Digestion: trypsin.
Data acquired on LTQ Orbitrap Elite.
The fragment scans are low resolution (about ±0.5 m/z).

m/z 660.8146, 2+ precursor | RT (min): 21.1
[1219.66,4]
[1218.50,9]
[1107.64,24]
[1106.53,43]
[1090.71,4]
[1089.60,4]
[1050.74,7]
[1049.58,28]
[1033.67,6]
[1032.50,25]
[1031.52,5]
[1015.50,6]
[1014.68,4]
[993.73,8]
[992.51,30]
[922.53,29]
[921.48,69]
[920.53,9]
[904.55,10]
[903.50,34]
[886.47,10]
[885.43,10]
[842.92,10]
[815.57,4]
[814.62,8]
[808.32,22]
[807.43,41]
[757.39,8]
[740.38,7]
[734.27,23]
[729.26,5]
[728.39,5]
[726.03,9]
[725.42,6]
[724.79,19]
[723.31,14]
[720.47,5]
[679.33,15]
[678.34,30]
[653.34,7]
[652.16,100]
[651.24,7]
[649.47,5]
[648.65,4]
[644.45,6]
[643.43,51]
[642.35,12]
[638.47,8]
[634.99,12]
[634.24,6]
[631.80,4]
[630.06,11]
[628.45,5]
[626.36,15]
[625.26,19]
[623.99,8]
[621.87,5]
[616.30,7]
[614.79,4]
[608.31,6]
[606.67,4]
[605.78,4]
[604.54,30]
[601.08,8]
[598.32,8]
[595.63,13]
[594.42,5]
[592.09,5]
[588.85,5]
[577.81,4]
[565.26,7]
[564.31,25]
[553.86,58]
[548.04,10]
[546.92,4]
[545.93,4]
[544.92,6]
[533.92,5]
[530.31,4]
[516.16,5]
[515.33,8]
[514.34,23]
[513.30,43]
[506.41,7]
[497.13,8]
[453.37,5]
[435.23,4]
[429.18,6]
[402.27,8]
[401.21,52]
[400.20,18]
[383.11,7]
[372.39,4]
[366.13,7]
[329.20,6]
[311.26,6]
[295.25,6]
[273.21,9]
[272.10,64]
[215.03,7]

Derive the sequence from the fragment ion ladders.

For precursor m/z 660.8146 and charge 2+: neutral mass 1319.615 Da.

y series from the C-terminal end, starting value H2O + H+ (19.018):
y2 272.10: +253.08 = a gap that may be P + R (this step gives no order)
y3 401.21: +129.11 = E
y4 564.31: +163.10 = Y
y5 678.34: +114.03 = N
y6 807.43: +129.09 = E
y7 921.48: +114.05 = N
y8 992.51: +71.03 = A
y9 1106.53: +114.02 = N
Gap between the last y ion and the whole peptide (MH+): 214.09 = a gap that may be D + V, or L/I + T (this step gives no order)

b series, read from the N-terminus, beginning at a proton (1.007):
b 329.20: +328.19 = a gap that this step does not resolve
b 400.20: +71.00 = A
b 514.34: +114.14 = N
b 643.43: +129.09 = E
b 757.39: +113.96 = N
b 920.53: +163.14 = Y
b 1049.58: +129.05 = E
Delta mass, final b ion to full peptide (MH+ minus water): 253.03 = a gap that may be P + R (this step gives no order)

Reading, N- to C-terminus: [214.09]NANENYE[253.08] (unresolved stretches are given as masses).

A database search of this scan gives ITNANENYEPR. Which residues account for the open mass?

Gap 214.09 -> IT (214.132)
Gap 253.08 -> PR (253.154)
Peptide mass: 1319.611 Da (calculated).

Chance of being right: 0.99
Identified fragments: y2 = 272.10, b3-H2O = 311.26, b3 = 329.20, b4 = 400.20, y3 = 401.21, y3 iso1 = 402.27, b5 = 514.34, b5 iso1 = 515.33, y9²⁺ = 553.86, y4 = 564.31, y4 iso1 = 565.26, y10²⁺ = 604.54, b6-H2O = 625.26, b6 = 643.43, b6 iso1 = 644.45, parent-H2O²⁺ = 652.16, y5 = 678.34, y5 iso1 = 679.33, b7-NH3 = 740.38, b7 = 757.39, y6 = 807.43, y6 iso1 = 808.32, b8 = 920.53, y7 = 921.48, y7 iso1 = 922.53, y8 = 992.51, b9-H2O = 1031.52, b9-NH3 = 1032.50, b9-NH3 iso1 = 1033.67, b9 = 1049.58, b9 iso1 = 1050.74, y9-NH3 = 1089.60, y9 = 1106.53, y9 iso1 = 1107.64